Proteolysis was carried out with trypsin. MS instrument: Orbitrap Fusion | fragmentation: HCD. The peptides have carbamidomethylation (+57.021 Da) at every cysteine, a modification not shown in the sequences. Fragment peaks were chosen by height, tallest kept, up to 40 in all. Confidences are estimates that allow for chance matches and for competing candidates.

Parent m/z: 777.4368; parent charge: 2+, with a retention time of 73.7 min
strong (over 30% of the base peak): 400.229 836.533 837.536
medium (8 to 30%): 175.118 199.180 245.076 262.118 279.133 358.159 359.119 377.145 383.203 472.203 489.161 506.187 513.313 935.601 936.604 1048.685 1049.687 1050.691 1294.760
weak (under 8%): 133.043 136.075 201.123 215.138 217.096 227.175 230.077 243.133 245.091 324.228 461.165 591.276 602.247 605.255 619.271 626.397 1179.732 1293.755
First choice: FNDEIVPILIPQR (confident)
PTMs: none
Formula: C72H116N18O20
Theoretical neutral mass: 1552.8613 Da
Mass error: -1.5 ppm
Explained intensity: 90%
Bond coverage: 9 of 12
Precursor neutral mass: 1552.859 Da
Peak identities: 175.118 y1, 199.180 internal IL-CO, 215.138 internal EI-CO, 227.175 internal IL, 230.077 internal ND, 243.133 internal EI, 245.076 internal DE, 245.091 b2-NH3, 262.118 b2, 324.228 internal PIL, 358.159 internal DEI, 359.119 internal NDE, 377.145 b3, 383.203 y3-NH3, 400.229 y3, 472.203 internal NDEI, 489.161 b4-NH3, 506.187 b4, 513.313 y4, 591.276 a5, 602.247 b5-NH3, 619.271 b5, 626.397 y5, 836.533 y7, 837.536 y7 13C, 935.601 y8, 936.604 y8 13C, 1048.685 y9, 1049.687 y9 13C, 1050.691 y9 13C2